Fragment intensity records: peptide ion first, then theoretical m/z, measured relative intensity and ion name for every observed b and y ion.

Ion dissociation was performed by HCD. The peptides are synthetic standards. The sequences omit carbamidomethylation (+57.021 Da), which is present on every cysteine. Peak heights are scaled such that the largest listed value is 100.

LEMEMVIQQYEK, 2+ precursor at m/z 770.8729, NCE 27
	147.113, 24 (y1)
	243.134, 92 (b2)
	276.155, 23 (y2)
	374.174, 25 (b3)
	439.219, 19 (y3)
	503.217, 16 (b4)
	567.277, 20 (y4)
	649.810, 9 (y10 2+)
	695.336, 56 (y5)
	733.326, 22 (b6)
	808.420, 100 (y6)
	907.488, 65 (y7)
	1038.529, 84 (y8)
	1167.571, 56 (y9)
	1298.612, 69 (y10)
	1427.655, 9 (y11)

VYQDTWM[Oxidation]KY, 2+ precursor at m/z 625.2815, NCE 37
	182.081, 20 (y1)
	263.139, 34 (b2)
	310.176, 100 (y2)
	457.212, 65 (y3)
	643.291, 18 (y4)
	744.339, 16 (y5)
	859.365, 22 (y6)
	987.424, 8 (y7)
	1150.487, 8 (y8)

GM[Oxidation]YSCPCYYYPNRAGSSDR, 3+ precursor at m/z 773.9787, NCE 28
	175.119, 6 (y1)
	205.064, 18 (b2)
	368.127, 6 (b3)
	455.159, 2 (b4)
	480.236, 9 (y9 2+)
	561.768, 8 (y10 2+)
	615.190, 2 (b5)
	643.300, 7 (y11 2+)
	724.831, 5 (y12 2+)
	804.847, 3 (y13 2+)
	853.373, 100 (y14 2+)
	933.388, 32 (y15 2+)
	976.904, 42 (y16 2+)
	1058.436, 45 (y17 2+)

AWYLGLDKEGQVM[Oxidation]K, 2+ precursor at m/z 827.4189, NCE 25
	147.113, 10 (y1)
	258.124, 94 (b2)
	294.148, 37 (y2)
	393.217, 13 (y3)
	418.221, 1 (y7 2+)
	421.187, 100 (b3)
	521.275, 2 (y4)
	532.276, 2 (y9 2+)
	534.271, 16 (b4)
	560.787, 15 (y10 2+)
	578.297, 22 (y5)
	591.293, 17 (b5)
	617.329, 41 (y11 2+)
	631.314, 4 (b11 2+)
	680.848, 3 (b12 2+)
	698.861, 93 (y12 2+)
	704.377, 16 (b6)
	707.339, 15 (y6)
	754.366, 5 (b13 2+)
	791.900, 16 (y13 2+)
	819.404, 18 (b7)
	835.434, 29 (y7)
	947.499, 3 (b8)
	950.461, 32 (y8)
	1063.545, 18 (y9)
	1076.541, 12 (b9)
	1120.567, 81 (y10)
	1133.563, 4 (b10)
	1233.651, 31 (y11)
	1261.621, 11 (b11)
	1360.690, 14 (b12)
	1396.714, 18 (y12)
	1507.725, 4 (b13)